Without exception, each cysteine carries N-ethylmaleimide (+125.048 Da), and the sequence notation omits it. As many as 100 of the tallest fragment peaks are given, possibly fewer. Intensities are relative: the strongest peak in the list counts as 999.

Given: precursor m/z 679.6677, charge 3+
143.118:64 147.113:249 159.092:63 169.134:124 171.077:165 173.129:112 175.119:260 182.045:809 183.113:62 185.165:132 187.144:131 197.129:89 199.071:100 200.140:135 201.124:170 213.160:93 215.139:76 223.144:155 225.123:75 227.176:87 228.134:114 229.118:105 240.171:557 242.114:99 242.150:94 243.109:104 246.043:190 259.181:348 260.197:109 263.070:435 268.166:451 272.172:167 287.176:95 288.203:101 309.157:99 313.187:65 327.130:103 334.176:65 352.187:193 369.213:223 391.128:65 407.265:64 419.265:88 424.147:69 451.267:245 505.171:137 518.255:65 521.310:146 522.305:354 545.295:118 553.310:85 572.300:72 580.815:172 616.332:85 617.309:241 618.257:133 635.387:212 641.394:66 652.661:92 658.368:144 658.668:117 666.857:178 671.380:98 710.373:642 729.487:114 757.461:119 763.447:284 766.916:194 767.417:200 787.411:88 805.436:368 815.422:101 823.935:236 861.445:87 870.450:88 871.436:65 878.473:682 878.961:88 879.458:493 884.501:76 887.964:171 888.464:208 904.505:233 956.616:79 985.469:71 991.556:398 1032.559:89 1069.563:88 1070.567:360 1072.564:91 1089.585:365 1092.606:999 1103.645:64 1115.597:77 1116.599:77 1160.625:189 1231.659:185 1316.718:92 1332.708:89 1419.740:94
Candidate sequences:
* DM[Oxidation]QNLSTAAGQVFHNFLK, 99%
Chemical formula: C89H137N25O28S
Monoisotopic mass: 2035.9786 Da
Error: +1.3 ppm
Matched intensity: 36%
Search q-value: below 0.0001
Protein: Vacuolar protein sorting-associated protein 53 homolog (Vps53, Q9VQY8)
Residues: 517-534
Organism: Drosophila melanogaster
Precursor neutral mass: 2035.981 Da
Order not fixed by the main ion series: D1-M2
Assigned peaks:
- 147.113: y(1) +K
- 260.197: y(2) +L
- 407.265: y(3) +F
- 521.310: y(4) +N
- 658.368: y(5) +H
- 805.436: y(6) +F
- 904.505: y(7) +V
- 1032.559: y(8) +Q
- 1089.585: y(9) +G
- 545.295: y(9)(2+)
- 1160.625: y(10) +A
- 580.815: y(10)(2+)
- 1231.659: y(11) +A
- 616.332: y(11)(2+)
- 1332.708: y(12) +T
- 666.857: y(12)(2+)
- 1419.740: y(13) +S
- 710.373: y(13)(2+)
- 766.916: y(14)(2+) +L
- 823.935: y(15)(2+) +N
- 887.964: y(16)(2+) +Q
- 263.070: b(2) +DM[Oxidation]
- 391.128: b(3) +Q
- 505.171: b(4) +N
- 618.257: b(5) +L
- 1072.564: y(9)-NH3
- 572.300: y(10)-NH3(2+)
- 815.422: y(15)-NH3(2+)
- 878.961: y(16)-H2O(2+)
- 879.458: y(16)-NH3(2+)
- 199.071: b(2)-CH4SO
- 327.130: b(3)-CH4SO
- 767.417: y(14)(2+) M+1
- 888.464: y(16)(2+) M+1

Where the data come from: The sample comes from Drosophila melanogaster. Sample details: strain: S2R+; material: cells; genotype: control knockdown (lacZ dsRNA). Protease for the digest: trypsin. Tandem mass spectra were obtained on Q Exactive Plus by means of HCD fragmentation.